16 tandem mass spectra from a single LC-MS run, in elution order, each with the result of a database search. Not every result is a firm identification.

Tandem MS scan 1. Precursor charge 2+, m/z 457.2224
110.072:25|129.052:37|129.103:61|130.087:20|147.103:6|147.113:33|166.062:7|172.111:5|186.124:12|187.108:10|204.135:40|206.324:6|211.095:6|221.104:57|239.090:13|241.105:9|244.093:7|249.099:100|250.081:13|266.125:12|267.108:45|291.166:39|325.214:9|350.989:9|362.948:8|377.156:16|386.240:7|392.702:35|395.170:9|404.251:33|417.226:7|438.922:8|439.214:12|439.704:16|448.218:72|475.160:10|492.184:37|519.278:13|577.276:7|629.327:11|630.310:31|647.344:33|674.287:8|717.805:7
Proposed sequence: EHQDLSGK (99%)
Chemical formula: C37H60N12O15; Precursor error: +0.2 ppm; Bonds covered: 7 of 7; Cleavage: one end was not made by the enzyme
Peak annotations:
ion	m/z
y1	147.113
y2	204.135
y3	291.166
y4	404.251
y5	519.278
y6	647.344
y7^2	392.702
b2	267.108
b3	395.170
y1-H2O	129.103
y1-NH3	130.087
y2-H2O	186.124
y2-NH3	187.108
y4-H2O	386.240
y6-H2O	629.327
y6-NH3	630.310
b2-H2O	249.099
b3-H2O	377.156
b4-H2O	492.184
precursor-H2O^2	448.218
int(QD)	244.093
int(HQ)	266.125
imm H	110.072

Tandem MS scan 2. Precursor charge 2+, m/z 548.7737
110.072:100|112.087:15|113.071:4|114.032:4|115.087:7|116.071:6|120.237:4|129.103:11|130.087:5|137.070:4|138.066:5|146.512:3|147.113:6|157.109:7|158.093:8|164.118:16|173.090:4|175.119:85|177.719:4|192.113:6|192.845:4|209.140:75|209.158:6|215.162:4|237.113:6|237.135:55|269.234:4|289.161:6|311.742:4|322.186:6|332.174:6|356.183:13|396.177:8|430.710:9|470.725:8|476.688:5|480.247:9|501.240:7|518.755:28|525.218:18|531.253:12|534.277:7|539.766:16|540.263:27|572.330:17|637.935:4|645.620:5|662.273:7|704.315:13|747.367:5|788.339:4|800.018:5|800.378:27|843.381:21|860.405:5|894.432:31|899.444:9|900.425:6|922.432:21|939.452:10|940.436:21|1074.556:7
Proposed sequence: HVHEHLFR with a sodium ion in place of a proton (+21.982 Da); the site is not settled (90%)
Peak annotations:
ion	m/z
y1	175.119
y2	322.186
y4	572.330
y6	860.405
y6^2	430.710
y7^2	480.247
b2	237.135
b4	525.218
b5	662.273
b7	922.432
y1-H2O	157.109
y1-NH3	158.093
y6-NH3	843.381
b3-H2O	356.183
a2	209.140
a7	894.432
precursor-H2O^2	539.766
precursor-NH3^2	540.263
imm H	110.072
imm R-NH3	112.087

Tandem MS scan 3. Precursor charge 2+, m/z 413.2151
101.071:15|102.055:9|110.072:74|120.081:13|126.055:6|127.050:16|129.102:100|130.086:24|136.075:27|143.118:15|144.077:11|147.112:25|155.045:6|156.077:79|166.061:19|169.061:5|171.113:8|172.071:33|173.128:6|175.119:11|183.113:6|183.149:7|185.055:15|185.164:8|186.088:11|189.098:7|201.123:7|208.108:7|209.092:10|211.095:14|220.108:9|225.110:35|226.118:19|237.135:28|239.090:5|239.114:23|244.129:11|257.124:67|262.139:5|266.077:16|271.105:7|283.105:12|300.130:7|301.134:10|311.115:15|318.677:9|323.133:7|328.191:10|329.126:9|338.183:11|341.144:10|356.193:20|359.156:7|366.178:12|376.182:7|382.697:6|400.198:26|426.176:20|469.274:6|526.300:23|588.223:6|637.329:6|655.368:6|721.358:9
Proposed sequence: NGQGLVTH (99%)
Chemical formula: C34H56N12O12; Precursor error: +1.9 ppm; Bonds covered: 6 of 7; Cleavage: one end was not made by the enzyme
Peak annotations:
ion	m/z
y1	156.077
y2	257.124
y3	356.193
y4	469.274
y5	526.300
b2	172.071
b3	300.130
y2-H2O	239.114
y3-H2O	338.183
y6-NH3	637.329
y6-H2O^2	318.677
b2-NH3	155.045
b3-NH3	283.105
a2	144.077
imm Q	101.071
imm H	110.072

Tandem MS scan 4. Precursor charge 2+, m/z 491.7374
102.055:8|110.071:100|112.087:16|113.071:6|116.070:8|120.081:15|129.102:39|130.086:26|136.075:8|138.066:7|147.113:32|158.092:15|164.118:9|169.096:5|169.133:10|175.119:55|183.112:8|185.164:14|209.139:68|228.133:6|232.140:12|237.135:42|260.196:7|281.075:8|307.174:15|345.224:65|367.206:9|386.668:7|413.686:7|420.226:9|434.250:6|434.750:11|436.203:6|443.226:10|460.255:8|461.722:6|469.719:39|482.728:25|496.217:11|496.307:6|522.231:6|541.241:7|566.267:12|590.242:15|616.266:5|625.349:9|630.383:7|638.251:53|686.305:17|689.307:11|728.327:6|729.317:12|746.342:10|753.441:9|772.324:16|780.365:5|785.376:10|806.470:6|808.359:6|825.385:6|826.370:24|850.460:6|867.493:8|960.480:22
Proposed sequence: HVTYDLGR with a sodium ion in place of a proton (+21.982 Da) (unlocalised) (90%)
Peak annotations:
ion	m/z
y1	175.119
y2	232.140
y3	345.224
y6	746.342
b2	237.135
b5	638.251
b7	808.359
y1-NH3	158.092
y6-H2O	728.327
y6-NH3	729.317
a2	209.139
a7	780.365
precursor-H2O^2	482.728
imm H	110.071
imm R-NH3	112.087
imm Y	136.075

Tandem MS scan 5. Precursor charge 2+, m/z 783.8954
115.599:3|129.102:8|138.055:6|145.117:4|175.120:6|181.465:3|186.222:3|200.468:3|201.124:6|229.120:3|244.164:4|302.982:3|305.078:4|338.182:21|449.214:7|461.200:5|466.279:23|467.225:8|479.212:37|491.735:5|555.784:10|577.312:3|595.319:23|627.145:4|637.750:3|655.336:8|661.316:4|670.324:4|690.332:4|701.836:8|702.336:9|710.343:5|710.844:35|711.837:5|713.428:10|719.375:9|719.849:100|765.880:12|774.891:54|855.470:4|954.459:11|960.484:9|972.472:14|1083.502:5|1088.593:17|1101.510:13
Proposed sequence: EVLDKHIDEYRK with a sodium ion in place of a proton (+21.982 Da); the site is not settled (90%)
Peak annotations:
ion	m/z
y3	466.279
y4	595.319
y5	710.343
y7	960.484
y8	1088.593
y11^2	719.375
b2	229.120
b4	479.212
b8	972.472
b9	1101.510
b11^2	710.844
y1-H2O	129.102
y4-H2O	577.312
b4-H2O	461.200
b8-H2O	954.459
b9-H2O	1083.502
b11-H2O^2	701.836
b11-NH3^2	702.336
a2	201.124
precursor-H2O^2	774.891
int(EYR)	449.214

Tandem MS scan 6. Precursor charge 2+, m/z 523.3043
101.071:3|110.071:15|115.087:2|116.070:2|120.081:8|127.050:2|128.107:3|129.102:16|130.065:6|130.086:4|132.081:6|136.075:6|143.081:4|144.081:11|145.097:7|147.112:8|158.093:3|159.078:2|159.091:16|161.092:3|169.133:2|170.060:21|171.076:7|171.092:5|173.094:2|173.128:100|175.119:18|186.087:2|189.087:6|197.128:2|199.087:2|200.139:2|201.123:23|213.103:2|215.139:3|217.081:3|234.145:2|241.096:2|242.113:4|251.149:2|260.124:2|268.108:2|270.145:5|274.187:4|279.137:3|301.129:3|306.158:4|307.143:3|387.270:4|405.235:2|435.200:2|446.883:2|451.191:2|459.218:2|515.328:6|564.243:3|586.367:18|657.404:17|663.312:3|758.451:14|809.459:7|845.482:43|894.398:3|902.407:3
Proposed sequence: SLSTAAQIVR (99%)
Chemical formula: C44H80N14O15; Precursor error: +1.2 ppm; Bonds covered: 8 of 9; Cleavage: one end was not made by the enzyme
Peak annotations:
ion	m/z
y1	175.119
y2	274.187
y3	387.270
y4	515.328
y5	586.367
y6	657.404
y7	758.451
y8	845.482
b2	201.123
y1-NH3	158.093
b3-H2O	270.145
a2	173.128
int(AA-CO)	115.087
int(AA)	143.081
int(ST-CO)	161.092
int(ST-H2O)	171.076
int(ST)	189.087
int(STA-H2O)	242.113
int(STA)	260.124
imm Q	101.071

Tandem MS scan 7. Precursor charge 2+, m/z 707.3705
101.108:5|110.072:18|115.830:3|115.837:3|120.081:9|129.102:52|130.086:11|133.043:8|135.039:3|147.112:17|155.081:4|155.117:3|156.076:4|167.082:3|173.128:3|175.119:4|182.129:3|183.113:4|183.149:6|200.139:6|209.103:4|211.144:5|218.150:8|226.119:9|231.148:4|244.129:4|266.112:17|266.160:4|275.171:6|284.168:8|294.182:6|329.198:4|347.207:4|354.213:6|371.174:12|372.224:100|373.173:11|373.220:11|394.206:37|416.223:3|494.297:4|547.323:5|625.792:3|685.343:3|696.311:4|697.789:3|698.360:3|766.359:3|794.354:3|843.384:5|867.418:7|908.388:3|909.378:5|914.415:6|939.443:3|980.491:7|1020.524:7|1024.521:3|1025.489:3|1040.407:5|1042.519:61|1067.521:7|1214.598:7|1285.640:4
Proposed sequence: KAFSLTVTGDPGAK with a sodium ion in place of a proton (+21.982 Da); the site is not settled (90%)
Peak annotations:
ion	m/z
y1	147.112
y2	218.150
y3	275.171
y4	372.224
y9	867.418
y10	980.491
y11	1067.521
y12	1214.598
y13	1285.640
b2	200.139
b3	347.207
b5	547.323
b10	1042.519
y1-H2O	129.102
y1-NH3	130.086
y4-H2O	354.213
b2-H2O	182.129
b2-NH3	183.113
b3-H2O	329.198
b4-H2O	416.223
b10-NH3	1025.489
a1	101.108
precursor-H2O^2	698.360
int(PG)	155.081
int(PGA)	226.119
imm F	120.081

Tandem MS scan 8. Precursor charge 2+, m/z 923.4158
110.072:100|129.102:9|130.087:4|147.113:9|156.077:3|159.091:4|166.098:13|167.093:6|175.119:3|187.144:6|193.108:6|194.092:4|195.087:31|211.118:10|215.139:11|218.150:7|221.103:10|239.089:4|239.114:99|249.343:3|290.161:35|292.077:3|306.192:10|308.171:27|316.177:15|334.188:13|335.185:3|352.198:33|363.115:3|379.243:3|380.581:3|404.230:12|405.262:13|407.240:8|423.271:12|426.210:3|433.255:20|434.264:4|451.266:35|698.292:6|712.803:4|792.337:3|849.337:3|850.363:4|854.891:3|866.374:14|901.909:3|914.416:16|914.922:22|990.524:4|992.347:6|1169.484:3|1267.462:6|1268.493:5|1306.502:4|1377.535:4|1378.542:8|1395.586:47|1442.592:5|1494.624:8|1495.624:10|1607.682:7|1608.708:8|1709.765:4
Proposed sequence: HTIVPESTDGNGPDWAK with a sodium ion in place of a proton (+21.982 Da); the site is not settled (90%)
Peak annotations:
ion	m/z
y1	147.113
y2	218.150
y3	404.230
y8	866.374
y11	1169.484
y13	1395.586
y13^2	698.292
y16^2	854.891
b2	239.114
b3	352.198
b4	451.266
b16^2	850.363
y1-H2O	129.102
y1-NH3	130.087
y13-NH3	1378.542
b2-H2O	221.103
b3-H2O	334.188
b4-H2O	433.255
b14-H2O^2	712.803
a2	211.118
a4	423.271
precursor-H2O^2	914.416
int(TI-CO)	187.144
int(TI)	215.139
imm H	110.072
imm W	159.091
precursor-H2O^2 M+1	914.922

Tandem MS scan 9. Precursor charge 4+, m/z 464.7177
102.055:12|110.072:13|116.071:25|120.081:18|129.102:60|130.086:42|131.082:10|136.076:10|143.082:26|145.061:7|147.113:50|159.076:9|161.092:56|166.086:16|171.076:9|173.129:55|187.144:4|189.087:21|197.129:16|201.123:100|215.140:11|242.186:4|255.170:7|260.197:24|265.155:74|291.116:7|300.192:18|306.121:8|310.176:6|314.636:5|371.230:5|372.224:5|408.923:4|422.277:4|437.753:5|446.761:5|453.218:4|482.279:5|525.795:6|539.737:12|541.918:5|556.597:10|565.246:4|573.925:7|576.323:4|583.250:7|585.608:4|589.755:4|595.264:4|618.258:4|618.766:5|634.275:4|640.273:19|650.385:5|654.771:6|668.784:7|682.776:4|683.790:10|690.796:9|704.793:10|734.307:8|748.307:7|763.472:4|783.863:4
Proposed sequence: TSTGNFLHVGVDSNELK with a calcium ion in place of two protons (+37.947 Da); the site is not settled (40%)
Peak annotations:
ion	m/z
y1	147.113
y2	260.197
y14^2	783.863
y15^3	556.597
y16^3	585.608
b2	189.087
b14^2	734.307
y1-H2O	129.102
y1-NH3	130.086
y2-H2O	242.186
y3-H2O	371.230
b2-H2O	171.076
b13-NH3^2	668.784
a2	161.092
imm E	102.055
imm H	110.072
imm F	120.081

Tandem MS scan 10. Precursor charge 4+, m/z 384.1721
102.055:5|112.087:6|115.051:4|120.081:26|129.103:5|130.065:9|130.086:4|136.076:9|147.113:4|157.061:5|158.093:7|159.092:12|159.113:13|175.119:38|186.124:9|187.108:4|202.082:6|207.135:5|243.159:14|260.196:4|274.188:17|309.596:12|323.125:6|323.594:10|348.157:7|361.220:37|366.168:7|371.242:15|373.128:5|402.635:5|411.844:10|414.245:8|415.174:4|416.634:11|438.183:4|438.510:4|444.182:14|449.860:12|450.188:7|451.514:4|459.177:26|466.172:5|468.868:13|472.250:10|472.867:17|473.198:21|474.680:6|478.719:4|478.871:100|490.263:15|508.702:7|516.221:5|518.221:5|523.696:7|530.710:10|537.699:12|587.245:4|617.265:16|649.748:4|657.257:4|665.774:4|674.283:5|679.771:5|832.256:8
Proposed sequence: VSNYNEWIESVR with a calcium ion in place of two protons (+37.947 Da); the site is not settled (90%)
Peak annotations:
ion	m/z
y1	175.119
y2	274.188
y3	361.220
y4	490.263
y9^2	617.265
y10^2	674.283
b2	187.108
y1-NH3	158.093
y4-H2O	472.250
y10-NH3^2	665.774
a2	159.113
imm E	102.055
imm R-NH3	112.087
imm Y	136.076
imm W	159.092

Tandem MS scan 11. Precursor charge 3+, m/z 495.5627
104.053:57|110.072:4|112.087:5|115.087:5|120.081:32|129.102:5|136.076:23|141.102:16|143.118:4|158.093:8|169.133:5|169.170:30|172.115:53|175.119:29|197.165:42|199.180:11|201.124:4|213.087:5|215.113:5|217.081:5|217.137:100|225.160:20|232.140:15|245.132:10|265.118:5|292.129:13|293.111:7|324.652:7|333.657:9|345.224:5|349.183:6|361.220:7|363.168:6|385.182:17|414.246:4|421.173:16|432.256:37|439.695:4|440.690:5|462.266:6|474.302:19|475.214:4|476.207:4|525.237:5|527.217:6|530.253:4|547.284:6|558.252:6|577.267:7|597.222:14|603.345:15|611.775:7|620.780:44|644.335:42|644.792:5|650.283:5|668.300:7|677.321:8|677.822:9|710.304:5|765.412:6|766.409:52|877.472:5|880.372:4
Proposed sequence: MLSGFAPDPDSLGR + a sodium ion in place of a proton (+21.982 Da) (site open) (90%)
Peak annotations:
ion	m/z
y1	175.119
y2	232.140
y3	345.224
y4	432.256
y5	547.284
y6	644.335
y9^2	475.214
y11^2	577.267
y11^3	385.182
y12^2	620.780
y13^2	677.321
b2	245.132
y1-NH3	158.093
y2-NH3	215.113
y4-H2O	414.246
y5-NH3	530.253
y12-H2O^2	611.775
a2	217.137
int(LS)	201.124
int(PD)	213.087
int(SGF)	292.129
int(SGFA)	363.168
imm M	104.053
imm R-NH3	112.087
imm F	120.081
y13^2 M+1	677.822

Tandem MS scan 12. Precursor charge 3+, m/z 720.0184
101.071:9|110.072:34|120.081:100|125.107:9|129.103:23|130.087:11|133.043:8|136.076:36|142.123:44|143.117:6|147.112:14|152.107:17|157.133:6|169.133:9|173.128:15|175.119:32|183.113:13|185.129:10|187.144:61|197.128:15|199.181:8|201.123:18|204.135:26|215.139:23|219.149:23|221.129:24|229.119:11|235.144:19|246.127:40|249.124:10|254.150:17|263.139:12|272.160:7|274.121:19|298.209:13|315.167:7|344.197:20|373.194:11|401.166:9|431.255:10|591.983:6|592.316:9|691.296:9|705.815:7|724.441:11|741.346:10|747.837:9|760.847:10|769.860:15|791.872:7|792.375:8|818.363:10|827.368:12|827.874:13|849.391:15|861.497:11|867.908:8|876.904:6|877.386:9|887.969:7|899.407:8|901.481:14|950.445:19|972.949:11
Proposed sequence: LTFVDTPTIYEHGSIIEGK, carrying a calcium ion in place of two protons (+37.947 Da) at an undetermined site (40%)
Peak annotations:
ion	m/z
y1	147.112
y2	204.135
y7	741.346
y14^2	791.872
y15^2	849.391
b2	215.139
y1-H2O	129.103
y1-NH3	130.087
b2-H2O	197.128
b3-H2O	344.197
a2	187.144
imm H	110.072
imm F	120.081
imm Y	136.076
y14^2 M+1	792.375

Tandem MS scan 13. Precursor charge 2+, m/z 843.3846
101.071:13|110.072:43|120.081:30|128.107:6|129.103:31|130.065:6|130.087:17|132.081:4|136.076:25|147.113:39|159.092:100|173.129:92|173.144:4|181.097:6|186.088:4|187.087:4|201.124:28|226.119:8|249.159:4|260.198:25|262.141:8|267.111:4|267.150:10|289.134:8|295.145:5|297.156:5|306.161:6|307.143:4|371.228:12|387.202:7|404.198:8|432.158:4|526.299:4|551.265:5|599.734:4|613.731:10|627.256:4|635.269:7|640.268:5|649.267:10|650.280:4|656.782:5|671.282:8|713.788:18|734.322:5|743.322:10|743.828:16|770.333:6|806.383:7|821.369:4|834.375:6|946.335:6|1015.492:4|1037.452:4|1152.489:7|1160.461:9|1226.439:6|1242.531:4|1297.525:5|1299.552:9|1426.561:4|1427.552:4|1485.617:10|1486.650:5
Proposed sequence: TVWFDC[Carbamidomethyl]DLTHEIK, carrying a sodium ion in place of a proton (+21.982 Da) at an undetermined site (90%)
Peak annotations:
ion	m/z
y1	147.113
y2	260.198
y4	526.299
y8	1015.492
y9	1152.489
y10	1299.552
y10^2	650.280
y11	1485.617
y11^2	743.322
b2	201.124
b3	387.202
b5	671.282
b7	946.335
b9	1160.461
b10	1297.525
b10^2	649.267
b11	1426.561
b11^2	713.788
b12^2	770.333
y1-H2O	129.103
y1-NH3	130.087
y3-H2O	371.228
y11-H2O^2	734.322
b10-H2O^2	640.268
a2	173.129
precursor-H2O^2	834.375
imm H	110.072
imm F	120.081
imm W	159.092
y11^2 M+1	743.828

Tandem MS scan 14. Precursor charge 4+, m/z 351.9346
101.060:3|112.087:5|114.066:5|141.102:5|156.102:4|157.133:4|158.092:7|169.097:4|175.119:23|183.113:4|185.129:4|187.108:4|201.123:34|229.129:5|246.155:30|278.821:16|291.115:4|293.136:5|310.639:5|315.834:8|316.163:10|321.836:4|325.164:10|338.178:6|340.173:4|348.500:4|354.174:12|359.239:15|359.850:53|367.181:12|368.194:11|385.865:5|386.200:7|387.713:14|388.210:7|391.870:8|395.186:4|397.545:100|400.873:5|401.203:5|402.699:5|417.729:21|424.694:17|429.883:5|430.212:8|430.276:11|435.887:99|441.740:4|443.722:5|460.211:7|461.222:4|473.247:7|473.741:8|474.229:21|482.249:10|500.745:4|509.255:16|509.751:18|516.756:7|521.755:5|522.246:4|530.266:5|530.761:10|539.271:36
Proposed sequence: no confident match

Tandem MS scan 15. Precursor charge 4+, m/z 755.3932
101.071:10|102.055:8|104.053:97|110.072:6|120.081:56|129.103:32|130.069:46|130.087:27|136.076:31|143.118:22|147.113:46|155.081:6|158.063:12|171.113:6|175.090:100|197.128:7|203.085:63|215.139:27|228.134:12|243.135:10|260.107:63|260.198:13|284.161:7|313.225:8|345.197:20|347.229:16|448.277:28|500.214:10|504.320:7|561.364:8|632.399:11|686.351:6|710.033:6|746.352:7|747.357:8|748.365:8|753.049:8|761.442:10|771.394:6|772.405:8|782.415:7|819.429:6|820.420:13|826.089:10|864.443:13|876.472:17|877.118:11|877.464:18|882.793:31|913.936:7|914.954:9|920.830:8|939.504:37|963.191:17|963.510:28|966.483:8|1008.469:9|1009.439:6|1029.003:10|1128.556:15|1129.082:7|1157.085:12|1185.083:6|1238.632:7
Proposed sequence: MAGLGLYGHYVRPH[Carbamidomethyl]VGTYLDEAITSIK (35%) / MAGLGLYGH[Carbamidomethyl]YVRPHVGTYLDEAITSIK (35%)
Peak annotations under the best match:
ion	m/z
y1	147.113
y2	260.198
y3	347.229
y4	448.277
y5	561.364
y6	632.399
y7	761.442
y8	876.472
y21^2	1238.632
y21^3	826.089
y23^3	882.793
y25^3	939.504
y26^3	963.191
b2	203.085
b3	260.107
y1-H2O	129.103
y1-NH3	130.087
b21-H2O^2	1185.083
a2	175.090
int(GL-CO)	143.118
int(GL)	171.113
int(IT-H2O)	197.128
int(IT)	215.139
int(GLG)	228.134
imm E	102.055
imm M	104.053
imm H	110.072
imm Y	136.076

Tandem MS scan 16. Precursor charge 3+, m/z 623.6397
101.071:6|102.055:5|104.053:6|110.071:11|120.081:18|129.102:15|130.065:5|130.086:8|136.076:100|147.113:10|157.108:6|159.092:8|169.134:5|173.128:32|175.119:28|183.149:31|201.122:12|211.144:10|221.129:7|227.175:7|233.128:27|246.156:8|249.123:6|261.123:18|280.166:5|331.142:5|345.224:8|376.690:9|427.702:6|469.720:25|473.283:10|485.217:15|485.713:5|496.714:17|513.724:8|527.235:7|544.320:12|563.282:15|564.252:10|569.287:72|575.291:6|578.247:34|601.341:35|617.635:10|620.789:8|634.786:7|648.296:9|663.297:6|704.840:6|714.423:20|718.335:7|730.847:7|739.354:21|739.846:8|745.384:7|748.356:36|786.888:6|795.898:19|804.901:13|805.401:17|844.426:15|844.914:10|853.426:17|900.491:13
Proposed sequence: YPLSLLEDGELGAQVAR and a calcium ion in place of two protons (+37.947 Da), position not fixed by the fragments (90%)
Peak annotations:
ion	m/z
y1	175.119
y2	246.156
y3	345.224
y4	473.283
y5	544.320
y6	601.341
y7	714.423
y9	900.491
y10^2	527.235
y12^2	648.296
y13^2	704.840
y14^2	748.356
y15^2	804.901
y16^2	853.426
y16^3	569.287
b2	261.123
y1-H2O	157.108
y14-H2O^2	739.354
y14-NH3^2	739.846
y15-H2O^2	795.898
y16-H2O^2	844.426
y16-NH3^2	844.914
a2	233.128
precursor-H2O^3	617.635
int(LS-CO)	173.128
int(PL-CO)	183.149
int(LS)	201.122
int(PL)	211.144
int(LL)	227.175
imm Q	101.071
imm E	102.055
imm Y	136.076
y15^2 M+1	805.401

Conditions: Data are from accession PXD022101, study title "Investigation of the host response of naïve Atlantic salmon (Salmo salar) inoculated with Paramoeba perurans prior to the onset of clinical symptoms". Material from Salmo salar was analysed. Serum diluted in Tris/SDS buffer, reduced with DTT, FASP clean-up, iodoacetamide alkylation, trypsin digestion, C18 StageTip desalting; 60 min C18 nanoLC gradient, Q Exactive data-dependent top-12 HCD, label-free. Sample conditions: material: blood serum. Digestion protease: trypsin. Instrument = Q Exactive; fragmentation = HCD.